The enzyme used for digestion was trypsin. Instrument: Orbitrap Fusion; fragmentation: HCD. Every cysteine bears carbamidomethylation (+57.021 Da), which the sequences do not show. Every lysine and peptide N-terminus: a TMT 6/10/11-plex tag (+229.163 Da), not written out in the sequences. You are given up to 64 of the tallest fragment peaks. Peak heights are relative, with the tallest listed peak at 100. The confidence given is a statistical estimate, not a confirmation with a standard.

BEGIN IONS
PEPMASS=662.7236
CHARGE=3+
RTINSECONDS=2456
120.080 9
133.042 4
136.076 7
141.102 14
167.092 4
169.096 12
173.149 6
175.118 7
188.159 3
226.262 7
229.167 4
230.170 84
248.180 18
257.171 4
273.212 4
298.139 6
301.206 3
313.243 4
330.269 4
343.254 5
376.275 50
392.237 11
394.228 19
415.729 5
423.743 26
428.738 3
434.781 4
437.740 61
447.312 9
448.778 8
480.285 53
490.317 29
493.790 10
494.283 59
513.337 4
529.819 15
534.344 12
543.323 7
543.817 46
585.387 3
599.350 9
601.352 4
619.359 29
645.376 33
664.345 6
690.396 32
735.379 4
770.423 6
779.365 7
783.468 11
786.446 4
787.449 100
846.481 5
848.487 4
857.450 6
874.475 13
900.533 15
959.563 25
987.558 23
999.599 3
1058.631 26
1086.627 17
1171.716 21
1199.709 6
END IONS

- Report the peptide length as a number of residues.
  Residue count: 14.

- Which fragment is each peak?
  y1 at 376.275 | y2 at 490.317 | y3 at 619.359 | y4 at 690.396 | y5 at 787.449 | y5 2+ at 394.228 | y6 at 900.533 | y7 at 999.599 | b6 at 874.475 | b6 2+ at 437.740 | b7 at 987.558 | b7 2+ at 494.283 | b8 at 1086.627 | b8 2+ at 543.817 | b9 at 1199.709 | y3-H2O at 601.352 | y5-NH3 at 770.423 | b6-NH3 at 857.450 | b6-H2O 2+ at 428.738 | a6 at 846.481 | a7 at 959.563 | a8 at 1058.631 | a9 at 1171.716 | PA-CO internal at 141.102 | PA internal at 169.096 | PAE internal at 298.139 | C(cam) immonium at 133.042 | intact tag at 230.170

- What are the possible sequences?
  RAGVTCIVLPAENK
Certainty: very strong

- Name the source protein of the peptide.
  Lon protease homolog, mitochondrial (LONP1, P36776), residues 904 to 917.

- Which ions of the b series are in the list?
  b6, b7, b8 and b9.